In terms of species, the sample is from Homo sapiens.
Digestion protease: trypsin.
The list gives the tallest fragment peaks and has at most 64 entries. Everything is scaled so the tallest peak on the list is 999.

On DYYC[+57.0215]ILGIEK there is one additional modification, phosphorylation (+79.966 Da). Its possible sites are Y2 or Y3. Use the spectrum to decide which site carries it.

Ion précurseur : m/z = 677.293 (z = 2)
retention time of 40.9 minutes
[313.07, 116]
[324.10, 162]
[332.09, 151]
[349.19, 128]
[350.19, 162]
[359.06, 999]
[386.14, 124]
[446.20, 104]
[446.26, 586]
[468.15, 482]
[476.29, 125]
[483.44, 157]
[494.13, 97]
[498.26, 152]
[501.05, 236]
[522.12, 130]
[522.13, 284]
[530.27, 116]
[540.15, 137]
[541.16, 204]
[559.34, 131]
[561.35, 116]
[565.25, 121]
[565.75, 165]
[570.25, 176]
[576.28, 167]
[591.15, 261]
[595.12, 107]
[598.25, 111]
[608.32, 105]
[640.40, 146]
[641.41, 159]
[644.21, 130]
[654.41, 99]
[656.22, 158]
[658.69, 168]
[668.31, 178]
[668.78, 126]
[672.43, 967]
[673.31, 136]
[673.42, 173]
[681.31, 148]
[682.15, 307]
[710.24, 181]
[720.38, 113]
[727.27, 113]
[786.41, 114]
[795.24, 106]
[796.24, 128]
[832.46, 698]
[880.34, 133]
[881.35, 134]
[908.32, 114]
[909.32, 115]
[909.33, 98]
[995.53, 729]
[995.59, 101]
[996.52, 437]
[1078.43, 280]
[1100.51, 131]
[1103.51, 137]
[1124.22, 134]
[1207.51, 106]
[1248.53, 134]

A fit to b2 at 359.06, y8²⁺ at 498.26 and y8 at 995.53 is obtained with Y2 and not with Y3. Result: site Y2, DY[+79.9663]YC[+57.0215]ILGIEK.

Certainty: 0.99
Annotation:
* 359.06 = b2
* 446.26 = y4
* 494.13 = a3
* 498.26 = y8²⁺
* 522.13 = b3
* 559.34 = y5
* 654.41 = y6-H2O
* 668.78 = p-NH3²⁺
* 672.43 = y6
* 682.15 = b4
* 795.24 = b5
* 832.46 = y7
* 908.32 = b6
* 909.32 = b6 iso1
* 995.53 = y8
* 1078.43 = b8